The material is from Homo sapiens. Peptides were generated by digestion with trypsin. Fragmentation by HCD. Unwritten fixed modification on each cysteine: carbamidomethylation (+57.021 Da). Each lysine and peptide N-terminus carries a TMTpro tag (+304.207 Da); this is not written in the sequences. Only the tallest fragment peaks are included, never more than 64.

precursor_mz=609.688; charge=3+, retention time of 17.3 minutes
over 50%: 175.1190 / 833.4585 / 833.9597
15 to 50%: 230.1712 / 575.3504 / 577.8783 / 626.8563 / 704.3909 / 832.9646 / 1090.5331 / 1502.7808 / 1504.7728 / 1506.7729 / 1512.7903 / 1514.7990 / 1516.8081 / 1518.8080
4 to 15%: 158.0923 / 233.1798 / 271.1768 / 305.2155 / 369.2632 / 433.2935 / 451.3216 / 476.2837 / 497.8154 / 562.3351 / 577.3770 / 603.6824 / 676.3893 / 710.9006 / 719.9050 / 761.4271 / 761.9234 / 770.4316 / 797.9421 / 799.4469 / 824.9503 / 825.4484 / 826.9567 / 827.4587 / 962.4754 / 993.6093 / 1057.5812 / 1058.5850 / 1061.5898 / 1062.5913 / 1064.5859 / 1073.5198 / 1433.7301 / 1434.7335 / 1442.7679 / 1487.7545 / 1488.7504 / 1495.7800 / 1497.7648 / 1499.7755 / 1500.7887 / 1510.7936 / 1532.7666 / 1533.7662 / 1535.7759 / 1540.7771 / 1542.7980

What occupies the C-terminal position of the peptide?
Arginine, written R.

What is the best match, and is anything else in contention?
1. KQEEEVSTLR [99%]

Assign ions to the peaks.
y1-17 (158.09), y1 (175.12), y2-17 (271.18), tag ion (305.22), b1^2 (369.26), b2^2 (433.29), y4 (476.28), b3^2 (497.82), b4^2 (562.34), y5 (575.35), precursor-18^3 (603.68), b5^2 (626.86), b6^2 (676.39), y6 (704.39), b7-18^2 (710.90), b7^2 (719.91), b8-18^2 (761.43), b8-17^2 (761.92), b8^2 (770.43), y8 (962.48), y9-17 (1073.52), y9 (1090.53)

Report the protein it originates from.
Max-like protein X (MLX, Q9UH92), residues 193 to 202.

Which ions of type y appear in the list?
y1, y4, y5, y6, y8 and y9.

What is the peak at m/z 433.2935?
The ion observed at m/z 433.2935 is b2^2. It represents the first 2 residues (KQ), charge 2+.